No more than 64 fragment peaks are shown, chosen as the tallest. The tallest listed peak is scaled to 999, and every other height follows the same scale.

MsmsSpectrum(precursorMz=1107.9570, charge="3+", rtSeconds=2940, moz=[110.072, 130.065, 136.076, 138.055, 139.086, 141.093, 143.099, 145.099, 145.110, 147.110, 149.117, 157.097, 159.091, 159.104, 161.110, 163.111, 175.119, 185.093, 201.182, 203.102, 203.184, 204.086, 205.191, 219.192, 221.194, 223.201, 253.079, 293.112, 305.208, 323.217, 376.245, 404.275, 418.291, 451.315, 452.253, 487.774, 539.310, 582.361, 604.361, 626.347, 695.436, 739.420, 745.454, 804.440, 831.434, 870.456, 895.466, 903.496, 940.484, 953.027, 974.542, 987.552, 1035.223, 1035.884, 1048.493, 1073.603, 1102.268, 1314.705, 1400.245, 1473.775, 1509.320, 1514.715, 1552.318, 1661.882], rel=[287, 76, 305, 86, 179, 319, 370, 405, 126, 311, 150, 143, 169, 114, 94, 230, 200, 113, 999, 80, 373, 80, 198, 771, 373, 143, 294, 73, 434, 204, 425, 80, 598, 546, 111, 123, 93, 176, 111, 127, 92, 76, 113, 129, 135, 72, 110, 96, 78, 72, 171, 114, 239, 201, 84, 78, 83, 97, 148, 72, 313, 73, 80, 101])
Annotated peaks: y1 +K[+304.2054] = 451.32, y2 +M = 582.36, y3 +I = 695.44, y5 +YE = 987.55, y10^2 = 953.03, y16^2 = 1473.78, b1 +[+304.2054]-A = 376.25, b2 +Y = 539.31, b3 +S = 626.35, b4 +I = 739.42, b5 +M = 870.46, b9 = 1661.88, b9^2 = 831.43, b10^2 +Q = 895.47, parent-NH3^3 = 1102.27, imm Y = 136.08, intact tag = 305.21
Shortlist: {"[+304.2054]-AYSIMK[+304.2054]DEDQIK[+304.2054]YEIMK[+304.2054]": 0.99}
Modifications: an iTRAQ 8-plex tag on the N-terminus, an iTRAQ 8-plex tag on K6, an iTRAQ 8-plex tag on K12 and an iTRAQ 8-plex tag on K17
Chemical formula: C121[13C]28H245N33[15N]4O42S2
Monoisotopic mass: 3320.8435 Da
Precursor error: +1.7 ppm
Explained intensity: 23%
Bonds covered: 12 of 16
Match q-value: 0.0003

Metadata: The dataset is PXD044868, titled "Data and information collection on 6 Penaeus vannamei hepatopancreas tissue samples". Sample from Penaeus vannamei. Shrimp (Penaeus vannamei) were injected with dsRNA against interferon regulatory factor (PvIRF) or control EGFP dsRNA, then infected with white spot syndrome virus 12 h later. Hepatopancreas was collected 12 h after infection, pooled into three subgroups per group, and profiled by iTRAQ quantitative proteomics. Sample conditions: material: hepatopancreas; treatment: white spot syndrome virus infection; time: 12 h post infection. The protease here was trypsin. The spectra were recorded on Q Exactive HF.